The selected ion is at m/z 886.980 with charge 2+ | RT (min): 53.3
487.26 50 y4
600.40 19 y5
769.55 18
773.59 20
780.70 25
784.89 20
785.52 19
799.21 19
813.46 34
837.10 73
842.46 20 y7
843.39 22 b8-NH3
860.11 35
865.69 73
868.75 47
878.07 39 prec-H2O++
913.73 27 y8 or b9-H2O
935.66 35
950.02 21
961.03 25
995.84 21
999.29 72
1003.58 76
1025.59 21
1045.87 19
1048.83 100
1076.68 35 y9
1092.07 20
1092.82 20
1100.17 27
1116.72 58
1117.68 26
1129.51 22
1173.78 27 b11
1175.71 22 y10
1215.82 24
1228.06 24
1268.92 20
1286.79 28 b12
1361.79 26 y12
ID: QLGIGEVYAELLPQDK
ID confidence: 0.90
Mods: none; Monoisotopic mass: 1771.9356 Da; Backbone bonds with an ion: 6 of 15; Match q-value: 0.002; Protein: Cadmium, zinc and cobalt-transporting ATPase (cadA, O32219); Position in protein: 558-573; Taxon: Bacillus subtilis; Precursor neutral mass: 1771.945 Da; Order not fixed by the main ion series: Q1-I4, G5-E6, Y8-A9, E10-L11, P13-K16

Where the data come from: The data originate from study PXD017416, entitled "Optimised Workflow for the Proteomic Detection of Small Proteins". The sample originates from Bacillus subtilis subsp. subtilis str. 168. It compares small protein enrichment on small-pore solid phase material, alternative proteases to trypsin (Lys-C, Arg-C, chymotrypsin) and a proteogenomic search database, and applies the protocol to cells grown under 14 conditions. The sample: strain: 168 trp+; material: cells (intracellular proteins); extract: Lys-C digest; method: LTQ Orbitrap Elite, CID. The enzyme used for digestion was trypsin. MS/MS fragmentation: CID. Fragments were measured at unit resolution, so match them within 0.5 m/z.